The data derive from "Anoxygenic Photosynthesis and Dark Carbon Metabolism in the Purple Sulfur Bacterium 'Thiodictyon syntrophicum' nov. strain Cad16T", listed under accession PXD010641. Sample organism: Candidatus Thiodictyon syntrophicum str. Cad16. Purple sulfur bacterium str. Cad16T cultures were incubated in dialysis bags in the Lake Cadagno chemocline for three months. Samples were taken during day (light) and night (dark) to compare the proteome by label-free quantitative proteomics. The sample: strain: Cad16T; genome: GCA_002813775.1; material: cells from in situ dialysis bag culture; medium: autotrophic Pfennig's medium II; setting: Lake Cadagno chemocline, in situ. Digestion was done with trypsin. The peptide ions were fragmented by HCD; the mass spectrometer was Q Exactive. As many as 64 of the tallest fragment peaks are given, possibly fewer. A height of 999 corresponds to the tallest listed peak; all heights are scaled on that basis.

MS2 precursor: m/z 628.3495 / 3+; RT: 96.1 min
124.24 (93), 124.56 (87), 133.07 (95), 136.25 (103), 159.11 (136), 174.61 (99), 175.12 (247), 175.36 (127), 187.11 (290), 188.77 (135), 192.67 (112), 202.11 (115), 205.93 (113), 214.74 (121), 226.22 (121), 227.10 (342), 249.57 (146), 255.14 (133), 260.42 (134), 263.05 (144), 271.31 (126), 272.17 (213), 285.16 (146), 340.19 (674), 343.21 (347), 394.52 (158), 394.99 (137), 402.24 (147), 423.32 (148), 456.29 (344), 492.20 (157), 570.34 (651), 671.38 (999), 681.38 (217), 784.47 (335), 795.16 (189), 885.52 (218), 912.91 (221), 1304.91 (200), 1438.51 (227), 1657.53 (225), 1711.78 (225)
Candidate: VSPELLVEMTLTNIAPR [confident]
Modifications: none
Molecular formula: C83H143N21O26S
Calculated monoisotopic mass: 1882.0234 Da
Bond coverage: 9 of 16
Source protein: Spermidine/putrescine import ATP-binding protein PotA (potA, A0A2K8U5L1)
Protein positions: 337-353
Protein's organism: Candidatus Thiodictyon
Precursor neutral mass: 1882.027 Da
Stretches of unproven order: V1-S2, P3-M9
Fragment matches: 159.11 = a2 | 175.12 = y1 | 187.11 = b2 | 227.10 = internal PE | 255.14 = y2-NH3 | 272.17 = y2 | 340.19 = internal PEL | 343.21 = y3 | 456.29 = y4 | 570.34 = y5 | 671.38 = y6 | 681.38 = internal PELLVE | 784.47 = y7 | 885.52 = y8